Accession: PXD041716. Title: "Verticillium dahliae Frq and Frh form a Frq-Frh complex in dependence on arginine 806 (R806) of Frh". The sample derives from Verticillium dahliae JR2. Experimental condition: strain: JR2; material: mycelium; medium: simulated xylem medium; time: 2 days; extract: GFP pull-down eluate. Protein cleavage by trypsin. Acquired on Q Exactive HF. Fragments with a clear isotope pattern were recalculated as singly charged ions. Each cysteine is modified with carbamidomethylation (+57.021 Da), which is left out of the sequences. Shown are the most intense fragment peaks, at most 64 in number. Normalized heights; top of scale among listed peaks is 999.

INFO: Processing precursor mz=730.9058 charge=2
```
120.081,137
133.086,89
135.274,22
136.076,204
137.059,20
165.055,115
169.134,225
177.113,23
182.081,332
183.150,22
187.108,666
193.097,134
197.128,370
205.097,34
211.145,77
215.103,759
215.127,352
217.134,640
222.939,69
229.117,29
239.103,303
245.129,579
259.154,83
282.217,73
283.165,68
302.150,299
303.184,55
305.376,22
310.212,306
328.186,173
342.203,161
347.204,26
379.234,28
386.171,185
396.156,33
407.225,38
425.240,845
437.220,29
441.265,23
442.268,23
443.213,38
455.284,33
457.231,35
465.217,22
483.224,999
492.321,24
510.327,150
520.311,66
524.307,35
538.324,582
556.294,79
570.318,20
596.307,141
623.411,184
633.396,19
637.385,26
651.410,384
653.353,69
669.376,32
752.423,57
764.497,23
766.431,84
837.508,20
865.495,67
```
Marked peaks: y1 = 182.081 | y2 = 239.103 | y3 = 386.171 | y4 = 483.224 | y5 = 596.307 | b2 = 215.103 | b3 = 328.186 | b4 = 425.240 | b5 = 524.307 | b6 = 637.385 | b7 = 752.423 | b8 = 865.495 | y4-18 = 465.217 | b4-18 = 407.225 | a2 = 187.108 | a8 = 837.508 | PV-28 internal = 169.134 | IP-28 internal = 183.150 | PV internal = 197.128 | FG internal = 205.097 | IP internal = 211.145 | PF-28 internal = 217.134 | ID internal = 229.117 | PF internal = 245.129 | PFG internal = 302.150 | VIP internal = 310.212 | IDL internal = 342.203 | IDLL internal = 455.284 | PVIDL internal = 538.324 | PVIDLL internal = 651.410 | Imm-F = 120.081 | Imm-Y = 136.076
Likeliest peptide: DVIPVIDLLPFGY
Certainty: 99%
Elemental formula: C72H109N13O19; Calculated mass: 1459.7963 Da; Bonds covered: 11 of 12; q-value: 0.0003; Protein: Large ribosomal subunit protein uL15 (BJF96_g8253, A0A2J8FAG5); Protein positions: 97-109; Termini: one end was not made by the enzyme; Residues whose order the peaks leave open: D1-V2